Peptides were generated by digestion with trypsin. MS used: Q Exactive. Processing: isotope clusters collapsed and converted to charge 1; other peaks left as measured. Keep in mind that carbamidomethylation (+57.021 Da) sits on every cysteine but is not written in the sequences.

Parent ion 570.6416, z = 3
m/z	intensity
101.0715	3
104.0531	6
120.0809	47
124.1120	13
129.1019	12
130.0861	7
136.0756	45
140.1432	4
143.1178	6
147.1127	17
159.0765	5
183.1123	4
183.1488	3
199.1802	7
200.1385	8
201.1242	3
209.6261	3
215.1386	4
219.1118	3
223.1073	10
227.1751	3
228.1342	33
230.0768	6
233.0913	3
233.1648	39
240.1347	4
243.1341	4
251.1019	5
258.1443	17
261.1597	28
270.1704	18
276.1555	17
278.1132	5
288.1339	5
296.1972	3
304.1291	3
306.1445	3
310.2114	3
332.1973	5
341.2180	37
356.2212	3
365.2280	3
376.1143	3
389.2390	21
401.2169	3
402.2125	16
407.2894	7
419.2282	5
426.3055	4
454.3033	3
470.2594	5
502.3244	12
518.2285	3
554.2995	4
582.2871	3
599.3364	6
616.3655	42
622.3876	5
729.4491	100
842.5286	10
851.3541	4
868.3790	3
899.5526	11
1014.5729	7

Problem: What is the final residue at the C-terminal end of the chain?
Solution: K, lysine.

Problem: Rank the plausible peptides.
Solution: LFASYNDGIINLLEK (99%)

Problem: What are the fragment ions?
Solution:
- 147.1127: y_1
- 276.1555: y_2
- 389.2390: y_3
- 502.3244: y_4
- 616.3655: y_5
- 729.4491: y_6
- 365.2280: y_6^2
- 842.5286: y_7
- 899.5526: y_8
- 1014.5729: y_9
- 261.1597: b_2
- 332.1973: b_3
- 419.2282: b_4
- 582.2871: b_5
- 868.3790: b_8
- 129.1019: y_1-18
- 130.0861: y_1-17
- 258.1443: y_2-18
- 599.3364: y_5-17
- 356.2212: y_6-18^2
- 401.2169: b_4-18
- 851.3541: b_8-17
- 233.1648: a_2
- 554.2995: a_5
- 159.0765: int(AS)
- 199.1802: int(II-28)
- 200.1385: int(IN-28)
- 215.1386: int(LE-28)
- 219.1118: int(FA)
- 223.1073: int(SY-28)
- 227.1751: int(II)
- 228.1342: int(IN)
- 230.0768: int(ND)
- 233.0913: int(SY-18)
- 243.1341: int(LE)
- 251.1019: int(SY)
- 278.1132: int(YN)
- 288.1339: int(FAS-18)
- 306.1445: int(FAS)
- 341.2180: int(IIN)
- 454.3033: int(IINL)
- 470.2594: int(NLLE)
- 120.0809: immonium F
- 136.0756: immonium Y